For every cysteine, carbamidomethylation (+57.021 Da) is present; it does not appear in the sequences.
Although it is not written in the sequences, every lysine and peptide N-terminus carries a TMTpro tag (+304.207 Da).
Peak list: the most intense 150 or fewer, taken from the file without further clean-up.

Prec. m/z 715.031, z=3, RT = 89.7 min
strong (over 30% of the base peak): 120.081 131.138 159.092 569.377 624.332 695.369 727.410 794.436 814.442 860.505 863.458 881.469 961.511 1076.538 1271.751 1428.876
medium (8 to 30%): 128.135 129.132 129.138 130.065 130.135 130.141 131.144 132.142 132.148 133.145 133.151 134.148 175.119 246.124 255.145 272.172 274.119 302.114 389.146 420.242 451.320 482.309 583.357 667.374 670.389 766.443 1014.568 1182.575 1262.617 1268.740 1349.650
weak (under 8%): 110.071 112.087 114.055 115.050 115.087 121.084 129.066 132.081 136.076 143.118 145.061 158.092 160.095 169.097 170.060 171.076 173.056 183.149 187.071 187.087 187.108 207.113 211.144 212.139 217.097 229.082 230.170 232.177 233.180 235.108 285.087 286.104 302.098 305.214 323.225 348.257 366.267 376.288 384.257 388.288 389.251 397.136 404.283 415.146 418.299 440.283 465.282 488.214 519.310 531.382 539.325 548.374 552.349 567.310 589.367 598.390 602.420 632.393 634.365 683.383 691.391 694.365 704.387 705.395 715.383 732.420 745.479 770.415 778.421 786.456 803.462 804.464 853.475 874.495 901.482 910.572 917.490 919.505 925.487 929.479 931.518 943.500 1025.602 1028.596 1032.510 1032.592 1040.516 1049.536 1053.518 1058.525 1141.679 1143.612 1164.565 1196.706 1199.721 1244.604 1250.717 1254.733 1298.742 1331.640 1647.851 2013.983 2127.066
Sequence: DFGAVSWDFSGSTPLPR (prob. 99%)
PTMs: only the fixed ones | Elemental formula: C92[13C]7H144N22[15N]2O29 | Share of listed intensity explained: 69% | Backbone bonds with an ion: 15 of 16 | Observed mass: 2142.071 Da | Stretches of unproven order: P14-L15
Fragment matches:
y1	175.119
y2	272.172
y4	482.309
y5	583.357
y6	670.389
y7	727.410
y8	814.442
y9	961.511
y10	1076.538
y11	1262.617
y12	1349.650
b1	420.242
b2	567.310
b3	624.332
b4	695.369
b5	794.436
b6	881.469
b8	1182.575
y1-17	158.092
y2-17	255.145
y4-17	465.282
y9-18	943.500
y10-18	1058.525
y11-18	1244.604
y12-18	1331.640
b6-18	863.458
b7-18	1049.536
b8-18	1164.565
a4	667.374
a5	766.443
a6	853.475
internal GA	129.066
internal SG	145.061
internal VS-18	169.097
internal PL-28	183.149
internal VS	187.108
internal FS-28	207.113
internal PL	211.144
internal FS-18	217.097
internal FS	235.108
internal SW-28	246.124
internal SW	274.119
internal WD	302.114
internal SWD	389.146
internal VSWD	488.214
Imm-R-17	112.087
Imm-F	120.081
Imm-W	159.092
intact tag	305.214
tag reporter	128.135
tag reporter	129.132
tag reporter	129.138
tag reporter	130.135
tag reporter	130.141
tag reporter	131.138
tag reporter	131.144
tag reporter	132.142
tag reporter	132.148
tag reporter	133.145
tag reporter	133.151
tag reporter	134.148
Imm-F iso1	121.084
Imm-W iso1	160.095

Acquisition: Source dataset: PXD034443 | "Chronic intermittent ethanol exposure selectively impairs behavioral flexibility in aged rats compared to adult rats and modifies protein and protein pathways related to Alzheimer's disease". The material is from Rattus norvegicus. Recorded for this sample: material: hippocampus; time: aged (70 weeks old at start); tmt mix: ethanol gavage and water gavage rats; fraction: 6. The peptides come from proteins digested with trypsin. The instrument was Q Exactive HF.